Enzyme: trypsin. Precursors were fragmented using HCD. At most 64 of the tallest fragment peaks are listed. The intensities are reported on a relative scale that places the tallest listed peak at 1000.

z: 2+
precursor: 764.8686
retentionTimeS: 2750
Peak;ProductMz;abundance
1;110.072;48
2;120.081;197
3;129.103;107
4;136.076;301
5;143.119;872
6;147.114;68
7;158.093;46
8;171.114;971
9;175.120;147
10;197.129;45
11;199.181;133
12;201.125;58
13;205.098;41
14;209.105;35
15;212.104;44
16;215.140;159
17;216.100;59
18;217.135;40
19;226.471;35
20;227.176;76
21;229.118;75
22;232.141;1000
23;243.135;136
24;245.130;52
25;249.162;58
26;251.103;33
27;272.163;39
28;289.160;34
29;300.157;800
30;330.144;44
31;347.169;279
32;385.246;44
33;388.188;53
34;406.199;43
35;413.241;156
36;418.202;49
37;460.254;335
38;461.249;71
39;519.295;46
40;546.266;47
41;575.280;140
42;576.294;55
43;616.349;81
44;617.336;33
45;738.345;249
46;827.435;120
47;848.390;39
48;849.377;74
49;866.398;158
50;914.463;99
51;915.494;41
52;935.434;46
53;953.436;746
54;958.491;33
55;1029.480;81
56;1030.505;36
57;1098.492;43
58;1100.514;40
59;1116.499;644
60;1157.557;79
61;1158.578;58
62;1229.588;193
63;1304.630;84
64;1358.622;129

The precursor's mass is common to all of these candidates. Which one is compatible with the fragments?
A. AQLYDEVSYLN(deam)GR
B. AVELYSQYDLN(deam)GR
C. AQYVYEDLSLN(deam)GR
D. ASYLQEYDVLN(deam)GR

B.

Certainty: 99%
Annotation: {"y1 +R": 175.120, "y2 +G": 232.141, "y3 +N(deam)": 347.169, "y4 +L": 460.254, "y5 +D": 575.280, "y6 +Y": 738.345, "y7 +Q": 866.398, "y8 +S": 953.436, "y9 +Y": 1116.499, "y10 +L": 1229.588, "y11 +E": 1358.622, "b2 +AV": 171.114, "b3 +E": 300.157, "b4 +L": 413.241, "y1-NH3": 158.093, "y3-NH3": 330.144, "y7-H2O": 848.390, "y7-NH3": 849.377, "y8-H2O": 935.434, "y9-H2O": 1098.492, "a2": 143.119, "a3": 272.163, "a4": 385.246, "int(VE-CO)": 201.125, "int(EL-CO)": 215.140, "int(SQ)": 216.100, "int(VE)": 229.118, "int(EL)": 243.135, "int(YS)": 251.103, "int(ELY-H2O)": 388.188, "int(ELY)": 406.199, "immonium Y": 136.076}